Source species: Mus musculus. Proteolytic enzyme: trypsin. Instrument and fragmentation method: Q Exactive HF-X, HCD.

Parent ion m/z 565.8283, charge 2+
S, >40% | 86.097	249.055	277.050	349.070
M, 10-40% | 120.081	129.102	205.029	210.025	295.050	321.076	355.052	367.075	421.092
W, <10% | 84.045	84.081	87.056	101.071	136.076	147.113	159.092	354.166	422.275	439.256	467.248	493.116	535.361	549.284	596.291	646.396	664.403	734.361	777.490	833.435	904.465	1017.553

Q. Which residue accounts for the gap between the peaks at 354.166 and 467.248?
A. Taking the difference yields 113.082, in agreement with leucine or isoleucine (L/I), residue mass 113.084.

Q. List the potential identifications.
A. [Gln->pyro-Glu]-QELLELFKK
How sure: 0.99
Competing matches: none found

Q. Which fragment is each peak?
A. a1 = 84.045; immonium K-NH3 = 84.081; immonium L/I = 86.097; immonium Q = 101.071; immonium F = 120.081; y1-H2O = 129.102; y1 = 147.113; b3 = 354.166; y3 = 422.275; a4 = 439.256; b4 = 467.248; y4 = 535.361; b5 = 596.291; y5-H2O = 646.396; y5 = 664.403; y6 = 777.490

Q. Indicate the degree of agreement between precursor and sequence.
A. The theoretical m/z is 565.8264, which gives an error of +3.3 ppm.

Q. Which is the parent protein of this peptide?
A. Large subunit GTPase 1 homolog (Lsg1, Q3UM18), residues 353 to 361.